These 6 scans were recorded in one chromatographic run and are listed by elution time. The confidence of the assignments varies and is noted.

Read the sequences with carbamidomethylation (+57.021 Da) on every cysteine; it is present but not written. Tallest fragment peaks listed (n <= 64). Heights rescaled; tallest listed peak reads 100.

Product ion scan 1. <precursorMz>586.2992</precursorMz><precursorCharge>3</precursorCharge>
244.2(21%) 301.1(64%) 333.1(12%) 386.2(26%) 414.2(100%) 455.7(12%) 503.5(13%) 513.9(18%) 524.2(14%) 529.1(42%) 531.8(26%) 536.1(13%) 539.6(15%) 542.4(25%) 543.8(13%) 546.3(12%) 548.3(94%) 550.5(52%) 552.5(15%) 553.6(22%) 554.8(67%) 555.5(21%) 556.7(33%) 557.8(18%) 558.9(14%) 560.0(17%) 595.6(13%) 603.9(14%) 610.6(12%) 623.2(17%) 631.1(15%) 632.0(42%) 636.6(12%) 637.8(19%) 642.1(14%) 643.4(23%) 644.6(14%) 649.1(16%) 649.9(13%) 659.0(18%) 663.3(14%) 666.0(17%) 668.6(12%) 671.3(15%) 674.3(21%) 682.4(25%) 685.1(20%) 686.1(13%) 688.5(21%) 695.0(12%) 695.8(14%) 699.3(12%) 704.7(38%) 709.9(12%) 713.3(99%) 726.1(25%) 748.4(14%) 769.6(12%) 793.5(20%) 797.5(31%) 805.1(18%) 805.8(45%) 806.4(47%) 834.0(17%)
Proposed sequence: no reliable match

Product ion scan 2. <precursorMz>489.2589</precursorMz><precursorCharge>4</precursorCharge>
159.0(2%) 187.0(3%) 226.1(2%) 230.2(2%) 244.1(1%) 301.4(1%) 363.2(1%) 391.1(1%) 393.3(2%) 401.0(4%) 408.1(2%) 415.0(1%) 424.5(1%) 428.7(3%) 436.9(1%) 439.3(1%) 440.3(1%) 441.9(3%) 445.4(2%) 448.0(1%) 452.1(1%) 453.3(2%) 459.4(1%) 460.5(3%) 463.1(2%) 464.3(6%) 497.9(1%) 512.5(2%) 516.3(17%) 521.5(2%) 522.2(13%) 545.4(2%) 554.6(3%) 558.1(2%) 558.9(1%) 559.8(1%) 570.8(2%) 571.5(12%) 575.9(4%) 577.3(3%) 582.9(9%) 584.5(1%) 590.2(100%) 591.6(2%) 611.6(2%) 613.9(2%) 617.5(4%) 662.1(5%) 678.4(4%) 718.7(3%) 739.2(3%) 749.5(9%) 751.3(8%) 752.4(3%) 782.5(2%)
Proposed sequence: DAGFQITIERSSQRAFK
Estimated confidence: 95%
Runners-up: n/a
Precursor error: -0.2 ppm
Share of listed intensity explained: 57%
Cleavages seen: 6 of 16
Order not fixed by the main ion series: D1-A2, Q5-I6, I8-Q13, R14-K17
Peak assignments: {"159.0": "a2", "187.0": "b2", "226.1": "b3-H2O", "516.3": "y13-H2O^3+ or y13-NH3^3+", "521.5": "y4", "522.2": "y13^3+", "571.5": "y14^3+", "590.2": "y15^3+", "611.6": "y10^2+", "662.1": "y11^2+"}

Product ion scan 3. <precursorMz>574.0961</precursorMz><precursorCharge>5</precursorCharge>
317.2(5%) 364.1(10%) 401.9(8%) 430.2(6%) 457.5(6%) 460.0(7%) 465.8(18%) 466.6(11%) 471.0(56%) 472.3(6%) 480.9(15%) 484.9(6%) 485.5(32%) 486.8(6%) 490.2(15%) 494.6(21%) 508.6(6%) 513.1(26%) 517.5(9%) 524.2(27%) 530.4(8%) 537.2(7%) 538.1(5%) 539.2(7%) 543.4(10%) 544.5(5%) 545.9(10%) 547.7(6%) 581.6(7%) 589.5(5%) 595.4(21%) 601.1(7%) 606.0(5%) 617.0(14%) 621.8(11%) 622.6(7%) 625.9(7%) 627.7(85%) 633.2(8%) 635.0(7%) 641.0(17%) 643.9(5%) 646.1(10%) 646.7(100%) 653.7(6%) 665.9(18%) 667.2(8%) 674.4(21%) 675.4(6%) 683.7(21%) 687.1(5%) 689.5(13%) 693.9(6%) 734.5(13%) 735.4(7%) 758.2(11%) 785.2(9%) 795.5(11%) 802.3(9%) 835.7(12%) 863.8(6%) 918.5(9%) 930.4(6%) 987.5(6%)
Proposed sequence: DSFHSPMQGPLTTPSQLRLPRLNHH
Estimated confidence: 90%
Runners-up: n/a
Precursor error: -0.5 ppm
Share of listed intensity explained: 31%
Cleavages seen: 6 of 24
Order not fixed by the main ion series: D1-M7, P10-L11, P14-H25
Peak assignments: {"465.8": "b8^2+", "490.2": "y12^3+", "627.7": "y16^3+", "646.7": "y17^3+", "734.5": "y12^2+", "785.2": "y13^2+", "802.3": "b7", "835.7": "y14^2+", "930.4": "b8", "987.5": "b9"}

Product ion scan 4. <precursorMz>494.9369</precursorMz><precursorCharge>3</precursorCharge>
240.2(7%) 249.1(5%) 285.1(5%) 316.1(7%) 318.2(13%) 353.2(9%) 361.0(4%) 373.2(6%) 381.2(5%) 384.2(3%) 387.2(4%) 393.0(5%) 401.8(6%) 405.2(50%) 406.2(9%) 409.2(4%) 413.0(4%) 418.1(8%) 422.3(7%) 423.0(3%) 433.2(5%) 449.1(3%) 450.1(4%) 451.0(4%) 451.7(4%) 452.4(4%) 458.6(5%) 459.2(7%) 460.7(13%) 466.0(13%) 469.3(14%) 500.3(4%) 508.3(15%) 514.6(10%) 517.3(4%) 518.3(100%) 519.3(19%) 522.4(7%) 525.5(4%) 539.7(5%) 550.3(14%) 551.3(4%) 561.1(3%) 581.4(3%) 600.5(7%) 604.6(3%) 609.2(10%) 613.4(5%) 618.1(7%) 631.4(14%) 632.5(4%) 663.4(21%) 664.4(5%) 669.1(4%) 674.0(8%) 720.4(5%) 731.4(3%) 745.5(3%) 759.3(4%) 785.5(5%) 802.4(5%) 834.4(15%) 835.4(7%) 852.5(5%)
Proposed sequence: none found

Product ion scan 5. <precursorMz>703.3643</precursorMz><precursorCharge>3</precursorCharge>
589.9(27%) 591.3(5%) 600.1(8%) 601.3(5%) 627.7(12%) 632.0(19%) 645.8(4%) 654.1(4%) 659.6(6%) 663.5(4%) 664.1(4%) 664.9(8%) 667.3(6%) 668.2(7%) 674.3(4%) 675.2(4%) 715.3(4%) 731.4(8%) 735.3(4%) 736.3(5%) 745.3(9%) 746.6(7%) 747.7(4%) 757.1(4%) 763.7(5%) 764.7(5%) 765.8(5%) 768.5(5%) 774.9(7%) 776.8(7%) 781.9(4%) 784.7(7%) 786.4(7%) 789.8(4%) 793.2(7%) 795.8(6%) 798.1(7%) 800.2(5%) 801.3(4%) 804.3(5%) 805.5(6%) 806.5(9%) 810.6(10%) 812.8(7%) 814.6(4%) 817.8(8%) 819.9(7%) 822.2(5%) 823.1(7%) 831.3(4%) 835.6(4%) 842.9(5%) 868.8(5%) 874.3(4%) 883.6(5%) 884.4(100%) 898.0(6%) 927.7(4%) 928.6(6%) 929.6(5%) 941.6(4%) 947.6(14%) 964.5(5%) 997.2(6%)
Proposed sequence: unknown

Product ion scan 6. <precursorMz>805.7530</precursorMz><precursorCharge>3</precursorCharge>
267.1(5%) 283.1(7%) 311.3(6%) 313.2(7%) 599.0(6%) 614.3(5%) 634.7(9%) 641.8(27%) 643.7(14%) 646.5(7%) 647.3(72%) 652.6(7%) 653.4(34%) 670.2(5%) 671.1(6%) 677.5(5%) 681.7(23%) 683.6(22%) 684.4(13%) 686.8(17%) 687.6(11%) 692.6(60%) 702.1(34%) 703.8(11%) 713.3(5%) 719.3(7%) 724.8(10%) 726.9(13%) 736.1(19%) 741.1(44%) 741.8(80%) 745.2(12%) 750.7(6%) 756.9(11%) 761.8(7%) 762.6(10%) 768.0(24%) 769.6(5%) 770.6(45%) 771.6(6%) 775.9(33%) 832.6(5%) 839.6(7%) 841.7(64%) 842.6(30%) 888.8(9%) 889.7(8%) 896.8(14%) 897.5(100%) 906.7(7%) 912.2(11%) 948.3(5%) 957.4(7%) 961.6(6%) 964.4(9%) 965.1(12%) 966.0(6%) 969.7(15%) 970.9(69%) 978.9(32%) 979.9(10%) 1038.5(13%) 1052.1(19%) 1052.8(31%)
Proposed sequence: DEAVRELVQRAVNSPKYFFF
Estimated confidence: 75%
Runners-up: something else (25%)
Peak assignments: {"313.2": "y2", "599.0": "b10^2+", "634.7": "b11^2+", "702.1": "b18^3+", "724.8": "y18^3+", "741.1": "b13^2+", "896.8": "b16^2+", "969.7": "b17-H2O^2+", "978.9": "b17^2+", "1052.1": "b18^2+"}

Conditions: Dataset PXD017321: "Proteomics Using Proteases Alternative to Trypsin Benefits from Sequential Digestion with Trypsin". The sample is from Schizosaccharomyces pombe OY26. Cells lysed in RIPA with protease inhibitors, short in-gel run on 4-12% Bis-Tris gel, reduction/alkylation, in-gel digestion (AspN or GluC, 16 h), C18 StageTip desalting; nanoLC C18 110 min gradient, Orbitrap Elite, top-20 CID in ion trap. Digestion enzyme: Asp-N. Fragment spectra were generated by CID and measured on LTQ Orbitrap Elite. The fragment scans are low resolution (about ±0.5 m/z).